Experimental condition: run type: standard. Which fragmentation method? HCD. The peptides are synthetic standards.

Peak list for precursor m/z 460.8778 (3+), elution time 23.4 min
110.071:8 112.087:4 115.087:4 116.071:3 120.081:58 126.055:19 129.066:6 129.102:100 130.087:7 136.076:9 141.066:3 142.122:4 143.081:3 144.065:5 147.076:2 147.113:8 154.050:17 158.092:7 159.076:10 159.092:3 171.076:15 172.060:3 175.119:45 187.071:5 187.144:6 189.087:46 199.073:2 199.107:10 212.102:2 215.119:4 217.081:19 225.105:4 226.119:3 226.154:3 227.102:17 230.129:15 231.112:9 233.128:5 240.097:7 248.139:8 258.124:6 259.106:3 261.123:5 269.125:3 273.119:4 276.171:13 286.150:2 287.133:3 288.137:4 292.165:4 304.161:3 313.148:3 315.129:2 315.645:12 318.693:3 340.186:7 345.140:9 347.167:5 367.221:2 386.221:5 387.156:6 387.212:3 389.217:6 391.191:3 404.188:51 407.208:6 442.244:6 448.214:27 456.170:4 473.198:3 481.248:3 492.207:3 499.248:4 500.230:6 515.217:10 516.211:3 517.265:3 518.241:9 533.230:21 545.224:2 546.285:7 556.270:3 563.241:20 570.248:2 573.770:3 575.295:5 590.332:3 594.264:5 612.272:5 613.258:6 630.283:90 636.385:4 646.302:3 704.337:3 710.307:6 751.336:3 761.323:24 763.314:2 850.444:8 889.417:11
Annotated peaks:
y6 630.283
Imm-F 120.081
y4 404.188
a2 189.087
y1 175.119
y7 761.323
y5 533.230
b2 217.081
internal PE 227.102
internal FK 276.171
y6++ 315.645
y8 889.417
internal EG-CO 159.076
y5-H2O 515.217
internal PE-CO 199.107
b3 345.140
y1-NH3 158.092
y6-NH3 613.258
internal FKM 407.208
y6-H2O 612.272
internal EG 187.071
y3 347.167
y2-NH3 273.119
Imm-R-NH3 112.087
internal PEGGD 456.170
y10-H2O++ 573.770
b4 492.207
b6 751.336
b2-H2O 199.073
Assignment: SEQFKMPEGGDR (prob. 99%)
Mods: none | Chemical formula: C57H89N17O21S | Calculated mass: 1379.6140 Da | Error: -1.7 ppm | Intensity explained: 50% | Observed mass: 1379.612 Da | Residues whose order the peaks leave open: S1-E2, G10-D11